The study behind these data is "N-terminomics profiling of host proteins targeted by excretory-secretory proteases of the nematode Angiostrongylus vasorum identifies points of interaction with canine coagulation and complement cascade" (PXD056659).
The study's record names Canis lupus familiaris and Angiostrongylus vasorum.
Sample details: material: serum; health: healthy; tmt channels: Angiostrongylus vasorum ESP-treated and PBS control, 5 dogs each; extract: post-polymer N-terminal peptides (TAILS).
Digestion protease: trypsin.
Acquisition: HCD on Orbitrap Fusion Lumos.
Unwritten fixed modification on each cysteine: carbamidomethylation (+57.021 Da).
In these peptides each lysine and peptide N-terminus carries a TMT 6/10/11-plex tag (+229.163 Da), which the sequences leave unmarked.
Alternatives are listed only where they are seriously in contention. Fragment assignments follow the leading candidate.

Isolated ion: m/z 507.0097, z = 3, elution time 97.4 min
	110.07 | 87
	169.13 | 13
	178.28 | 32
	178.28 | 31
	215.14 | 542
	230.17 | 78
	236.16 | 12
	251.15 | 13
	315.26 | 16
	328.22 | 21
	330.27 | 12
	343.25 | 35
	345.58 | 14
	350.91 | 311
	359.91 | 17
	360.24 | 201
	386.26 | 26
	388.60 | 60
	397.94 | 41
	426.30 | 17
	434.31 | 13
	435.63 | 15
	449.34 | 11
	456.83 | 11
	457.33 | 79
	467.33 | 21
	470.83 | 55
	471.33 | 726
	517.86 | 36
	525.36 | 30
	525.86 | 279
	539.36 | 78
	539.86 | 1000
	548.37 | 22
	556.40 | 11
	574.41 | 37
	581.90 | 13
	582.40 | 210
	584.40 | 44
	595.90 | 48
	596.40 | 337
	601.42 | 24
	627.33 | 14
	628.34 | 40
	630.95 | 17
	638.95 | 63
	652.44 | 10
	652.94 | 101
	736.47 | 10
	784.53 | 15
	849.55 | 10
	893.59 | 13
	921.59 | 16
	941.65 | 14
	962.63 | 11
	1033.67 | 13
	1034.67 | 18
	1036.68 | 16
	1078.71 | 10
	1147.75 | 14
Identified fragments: y2 +PV 215.14, y3 +L 328.22, b1 +L 343.25, b3 +QI 584.40, b4 +K 941.65, b4^2 471.33, b5 +H 1078.71, b5^2 539.86, b6^2 +L 596.40, b7^2 +L 652.94, a1 315.26, a3 556.40, int(HL) 251.15, int(QIKH) 736.47, H immonium 110.07, intact tag 230.17
Proposed peptide: LQIKHLLPV 99%
Modifications: only the fixed ones | Formula: C67[13C]8H129N15[15N]2O15 | Theoretical neutral mass: 1518.0063 Da | Precursor error: +0.6 ppm | Matched intensity: 60% | Cleavages seen: 6 of 8 | Termini: one end was not made by the enzyme | Order taken from the database: Q2-I3, P8-V9